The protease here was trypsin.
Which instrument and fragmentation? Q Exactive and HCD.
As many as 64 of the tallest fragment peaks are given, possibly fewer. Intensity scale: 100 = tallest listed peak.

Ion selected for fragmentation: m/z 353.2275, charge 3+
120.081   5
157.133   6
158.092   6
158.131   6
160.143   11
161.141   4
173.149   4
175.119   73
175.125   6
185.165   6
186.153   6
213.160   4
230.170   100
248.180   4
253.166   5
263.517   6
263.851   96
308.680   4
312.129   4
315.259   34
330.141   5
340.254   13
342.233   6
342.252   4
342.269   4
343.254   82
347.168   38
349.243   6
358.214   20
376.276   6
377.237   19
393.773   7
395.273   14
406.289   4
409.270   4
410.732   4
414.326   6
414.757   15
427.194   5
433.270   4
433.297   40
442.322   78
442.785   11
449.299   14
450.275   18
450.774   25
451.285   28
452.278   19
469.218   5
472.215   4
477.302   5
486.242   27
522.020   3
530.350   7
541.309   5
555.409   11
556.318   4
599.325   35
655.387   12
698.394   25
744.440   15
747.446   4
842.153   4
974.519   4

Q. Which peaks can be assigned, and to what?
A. y1+ (175.119); y3+ (347.168); y5++ (308.680); y6++ (358.214); b1+ (343.254); b2+ (442.322); b3+ (555.409); y1-NH3+ (158.092); y3-NH3+ (330.141); y4-NH3+ (486.242); y5-NH3+ (599.325); y6-NH3+ (698.394); a1+ (315.259); a2+ (414.326); int(VI-CO) (185.165); int(VI) (213.160); tag ion (230.170)

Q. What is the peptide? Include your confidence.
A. (+229.16)-IVIRGDR (highly likely)

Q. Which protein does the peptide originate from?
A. Rab-like protein 6 (RABL6, Q3YEC7), residues 46 to 52.

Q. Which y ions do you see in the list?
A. y1, y3, y5 and y6.

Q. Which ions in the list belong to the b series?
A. b1, b2 and b3.